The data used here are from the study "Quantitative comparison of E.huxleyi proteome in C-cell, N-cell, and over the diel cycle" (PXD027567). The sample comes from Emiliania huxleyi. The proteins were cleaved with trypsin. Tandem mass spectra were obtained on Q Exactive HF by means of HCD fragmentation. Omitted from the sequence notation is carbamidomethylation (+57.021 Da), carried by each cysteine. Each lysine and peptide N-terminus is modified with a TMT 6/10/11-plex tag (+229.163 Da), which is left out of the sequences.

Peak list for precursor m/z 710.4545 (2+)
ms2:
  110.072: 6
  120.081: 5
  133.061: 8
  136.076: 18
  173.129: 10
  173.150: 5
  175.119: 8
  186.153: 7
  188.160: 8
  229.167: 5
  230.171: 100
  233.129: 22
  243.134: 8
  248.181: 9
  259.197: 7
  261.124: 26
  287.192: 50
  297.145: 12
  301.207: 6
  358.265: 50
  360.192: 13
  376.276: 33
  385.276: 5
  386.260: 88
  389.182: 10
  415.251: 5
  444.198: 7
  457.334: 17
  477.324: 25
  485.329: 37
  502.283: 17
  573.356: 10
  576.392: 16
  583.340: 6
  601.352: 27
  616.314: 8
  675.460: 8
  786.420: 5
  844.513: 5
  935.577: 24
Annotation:
m/z 376.28: y1+
m/z 477.32: y2+
m/z 576.39: y3+
m/z 675.46: y4+
m/z 935.58: y6+
m/z 287.19: b1+
m/z 386.26: b2+
m/z 485.33: b3+
m/z 844.51: b6+
m/z 259.20: a1+
m/z 358.27: a2+
m/z 457.33: a3+
m/z 233.13: PY-CO internal
m/z 261.12: PY internal
m/z 360.19: VPY internal
m/z 136.08: imm(Y)
m/z 230.17: tag ion
Sequence: GVVPYVVTK (99%)
Chemical formula: C62[13C]8H116N12[15N]2O16 | Calculated monoisotopic mass: 1418.8903 Da | Precursor mass error: +2.9 ppm | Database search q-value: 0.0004 | Residues the ladder does not order: P4-Y5